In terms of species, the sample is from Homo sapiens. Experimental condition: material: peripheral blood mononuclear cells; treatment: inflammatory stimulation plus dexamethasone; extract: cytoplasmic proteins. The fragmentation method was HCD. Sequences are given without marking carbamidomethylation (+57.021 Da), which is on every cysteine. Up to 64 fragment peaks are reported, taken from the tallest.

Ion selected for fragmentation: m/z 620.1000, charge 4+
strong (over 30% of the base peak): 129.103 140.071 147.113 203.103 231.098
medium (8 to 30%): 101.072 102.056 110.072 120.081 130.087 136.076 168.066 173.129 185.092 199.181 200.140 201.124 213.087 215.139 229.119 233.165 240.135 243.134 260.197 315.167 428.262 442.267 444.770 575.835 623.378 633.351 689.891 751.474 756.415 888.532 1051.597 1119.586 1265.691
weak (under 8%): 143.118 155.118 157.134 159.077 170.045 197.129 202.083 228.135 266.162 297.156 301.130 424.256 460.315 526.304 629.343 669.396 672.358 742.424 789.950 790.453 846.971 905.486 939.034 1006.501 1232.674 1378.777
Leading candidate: TELEKALNSIIDVYHKYSLIK (99%)
Modified residues: none
Calculated monoisotopic mass: 2476.3577 Da
Error: +5.3 ppm
Matched intensity: 72%
Cleavages seen: 15 of 20
Protein: Protein S100-A8 (S100A8, P05109)
Protein positions: 3-23
Marked peaks: 203.103 is a2 | 129.103 is y1-H2O | 231.098 is b2 | 147.113 is y1 | 130.087 is y1-NH3 | 110.072 is imm(H) | 136.076 is imm(Y) | 215.139 is int. EL-CO | 689.891 is y11^2 | 888.532 is y7 | 173.129 is int. SI-CO | 751.474 is y6 | 623.378 is y5 | 1051.597 is y8 | 260.197 is y2 | 102.056 is imm(E) | 633.351 is y10^2 | 444.770 is y7^2 | 201.124 is int. SI | 442.267 is int. LEKA | 200.140 is int. KA | 243.134 is int. EL | 315.167 is int. LNS | 229.119 is int. ID | 1265.691 is y10 | 575.835 is y9^2 | 213.087 is b2-H2O | 297.156 is int. LNS-H2O | 672.358 is b6 | 1378.777 is y11 | 460.315 is y4 | 526.304 is y8^2 | 939.034 is y16^2 | 228.135 is int. LN | 202.083 is int. NS | 266.162 is int. HK | 790.453 is y13^2 M+1 | 846.971 is y14^2 | 789.950 is y13^2 | 301.130 is int. YH